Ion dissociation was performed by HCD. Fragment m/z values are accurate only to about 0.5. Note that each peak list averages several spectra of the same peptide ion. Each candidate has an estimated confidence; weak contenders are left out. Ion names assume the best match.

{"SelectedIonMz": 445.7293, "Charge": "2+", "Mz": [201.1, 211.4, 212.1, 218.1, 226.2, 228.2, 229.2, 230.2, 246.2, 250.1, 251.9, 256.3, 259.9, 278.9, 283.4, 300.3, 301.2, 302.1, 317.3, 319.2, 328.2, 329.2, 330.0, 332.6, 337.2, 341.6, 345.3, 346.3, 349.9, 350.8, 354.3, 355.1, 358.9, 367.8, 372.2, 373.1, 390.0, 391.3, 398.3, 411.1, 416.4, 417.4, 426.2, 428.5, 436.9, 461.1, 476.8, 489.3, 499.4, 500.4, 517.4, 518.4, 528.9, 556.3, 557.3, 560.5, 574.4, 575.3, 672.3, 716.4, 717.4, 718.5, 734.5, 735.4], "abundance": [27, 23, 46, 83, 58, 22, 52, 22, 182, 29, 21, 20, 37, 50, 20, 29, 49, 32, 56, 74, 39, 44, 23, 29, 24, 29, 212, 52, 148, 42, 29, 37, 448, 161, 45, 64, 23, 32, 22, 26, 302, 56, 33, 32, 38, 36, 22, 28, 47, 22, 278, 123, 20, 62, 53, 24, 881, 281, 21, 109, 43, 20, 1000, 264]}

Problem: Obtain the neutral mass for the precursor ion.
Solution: The m/z less the proton mass (1.00728), all multiplied by 2, is 889.444 Da.

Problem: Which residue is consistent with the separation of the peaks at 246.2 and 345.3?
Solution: With a residue mass of 99.1, valine (V) matches the gap of 99.1.

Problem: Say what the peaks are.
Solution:
246.2,y2
345.3,y3
416.4,y4
517.4,y5
574.4,y6
734.5,y7
367.8,y7^2+
716.4,b8
229.2,y2-17
499.4,y5-18
358.9,y7-18^2+
518.4,y5 iso1
575.3,y6 iso1
735.4,y7 iso1

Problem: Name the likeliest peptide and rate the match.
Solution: GVC(cam)GTAVAR
Posterior probability: 99%
Lower-ranked matches: -

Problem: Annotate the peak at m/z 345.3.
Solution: m/z 345.3 is labelled y3, which refers to the last 3 residues (VAR), charge 1+.

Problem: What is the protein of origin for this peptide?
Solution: Free methionine-R-sulfoxide reductase (msrC, P76270), residues 74 to 82.